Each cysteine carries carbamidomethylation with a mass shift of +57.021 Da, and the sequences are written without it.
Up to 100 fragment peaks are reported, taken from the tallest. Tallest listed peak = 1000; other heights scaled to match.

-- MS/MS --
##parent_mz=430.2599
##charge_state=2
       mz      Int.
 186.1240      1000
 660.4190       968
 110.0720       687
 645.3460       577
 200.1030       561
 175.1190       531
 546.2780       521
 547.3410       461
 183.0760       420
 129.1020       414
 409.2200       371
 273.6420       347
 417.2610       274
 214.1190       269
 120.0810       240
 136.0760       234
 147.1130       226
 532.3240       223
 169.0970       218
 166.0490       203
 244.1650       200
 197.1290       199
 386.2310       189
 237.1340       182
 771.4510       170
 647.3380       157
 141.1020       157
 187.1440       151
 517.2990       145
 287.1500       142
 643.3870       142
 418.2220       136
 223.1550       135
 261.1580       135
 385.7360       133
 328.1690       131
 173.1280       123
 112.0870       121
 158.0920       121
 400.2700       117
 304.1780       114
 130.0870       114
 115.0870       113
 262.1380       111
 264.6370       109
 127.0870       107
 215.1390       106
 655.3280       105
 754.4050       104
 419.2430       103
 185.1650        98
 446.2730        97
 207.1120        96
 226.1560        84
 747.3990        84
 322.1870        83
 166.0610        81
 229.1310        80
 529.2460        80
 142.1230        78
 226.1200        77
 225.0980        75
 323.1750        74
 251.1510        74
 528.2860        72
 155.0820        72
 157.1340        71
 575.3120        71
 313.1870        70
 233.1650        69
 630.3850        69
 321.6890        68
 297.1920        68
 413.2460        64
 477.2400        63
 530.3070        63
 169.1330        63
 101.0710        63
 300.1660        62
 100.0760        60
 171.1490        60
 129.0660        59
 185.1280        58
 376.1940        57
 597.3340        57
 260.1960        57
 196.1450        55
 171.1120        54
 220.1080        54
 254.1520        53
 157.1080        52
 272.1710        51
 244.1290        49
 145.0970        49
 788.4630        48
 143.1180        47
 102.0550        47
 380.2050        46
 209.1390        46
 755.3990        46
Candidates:
#1 AQLFRPK [99%]
Formula: C40H66N12O9 | Precursor error: -2.7 ppm | Intensity explained: 31% | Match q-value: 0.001 | Source protein: Serine hydroxymethyltransferase, cytosolic (for, P34898) | Observed mass: 858.505 Da | Order not fixed by the main ion series: A1-Q2
Assigned peaks: 147.1130 y1, 244.1650 y2, 400.2700 y3, 547.3410 y4, 660.4190 y5, 200.1030 b2, 313.1870 b3, 129.1020 y1-H2O, 130.0870 y1-NH3, 226.1560 y2-H2O, 530.3070 y4-NH3, 643.3870 y5-NH3, 771.4510 y6-NH3, 386.2310 y6-NH3 2+, 183.0760 b2-NH3, 300.1660 b5-NH3 2+, 417.2610 int LFR, 101.0710 immonium Q, 112.0870 immonium R-NH3, 120.0810 immonium F

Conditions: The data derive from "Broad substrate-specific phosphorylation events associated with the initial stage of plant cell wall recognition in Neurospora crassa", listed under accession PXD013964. In terms of species, the sample is from Neurospora crassa. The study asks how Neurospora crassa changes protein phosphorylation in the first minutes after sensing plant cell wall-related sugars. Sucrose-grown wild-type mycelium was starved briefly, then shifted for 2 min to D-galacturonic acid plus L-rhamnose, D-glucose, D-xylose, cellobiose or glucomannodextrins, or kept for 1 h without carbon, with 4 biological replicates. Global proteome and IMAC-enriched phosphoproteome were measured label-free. Conditions of this sample: strain: FGSC 2489; genotype: wild type; medium: Vogel's salts, pre-grown on 2% sucrose; treatment: glucomannodextrins; dose: 2 mM; time: 2 minute. The digestion used trypsin. Measurements were performed with Q Exactive as the instrument.